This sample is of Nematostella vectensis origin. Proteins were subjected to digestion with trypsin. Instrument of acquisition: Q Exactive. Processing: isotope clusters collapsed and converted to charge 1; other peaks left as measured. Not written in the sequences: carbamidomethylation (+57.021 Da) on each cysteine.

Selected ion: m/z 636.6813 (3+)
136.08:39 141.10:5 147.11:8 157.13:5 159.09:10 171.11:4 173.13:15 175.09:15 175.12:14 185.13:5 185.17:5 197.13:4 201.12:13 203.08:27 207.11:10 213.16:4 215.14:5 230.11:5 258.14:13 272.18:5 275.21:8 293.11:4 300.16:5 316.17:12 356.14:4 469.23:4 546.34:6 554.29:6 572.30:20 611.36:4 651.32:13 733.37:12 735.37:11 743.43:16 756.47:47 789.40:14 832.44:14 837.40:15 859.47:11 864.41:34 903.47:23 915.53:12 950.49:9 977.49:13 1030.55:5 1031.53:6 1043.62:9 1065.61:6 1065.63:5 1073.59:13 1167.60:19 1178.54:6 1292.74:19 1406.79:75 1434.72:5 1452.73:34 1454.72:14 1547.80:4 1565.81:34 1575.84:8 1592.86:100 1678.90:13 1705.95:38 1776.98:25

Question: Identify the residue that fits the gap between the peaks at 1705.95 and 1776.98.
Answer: The spacing comes out at 71.03. That corresponds to alanine (A), residue mass 71.04.

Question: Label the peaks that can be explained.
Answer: y14+ 1592.86, y13+ 1406.79, y7+ 756.47, y15+ 1705.95, b2+ 203.08, y16+ 1776.98, y12+ 1292.74, int LS-CO 173.13, a2+ 175.09, y1+ 175.12, int LS 201.12, b3+ 316.17, W immonium 159.09, y14-NH3+ 1575.84, y10+ 1065.61, y5+ 546.34, int AL 185.13, int AL-CO 157.13, y11++ 611.36

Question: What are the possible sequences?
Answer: MALWNARPPDPLSVGKR (0.99)

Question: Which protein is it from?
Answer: Xaa-Pro dipeptidyl-peptidase C-terminal domain-containing protein (NEMVEDRAFT_v1g136834, A7SXL0), residues 175 to 191; the same sequence is also encoded elsewhere (other genes: 1).

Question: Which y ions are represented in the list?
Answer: y1, y5, y7, y10, y11, y12, y13, y14, y15 and y16.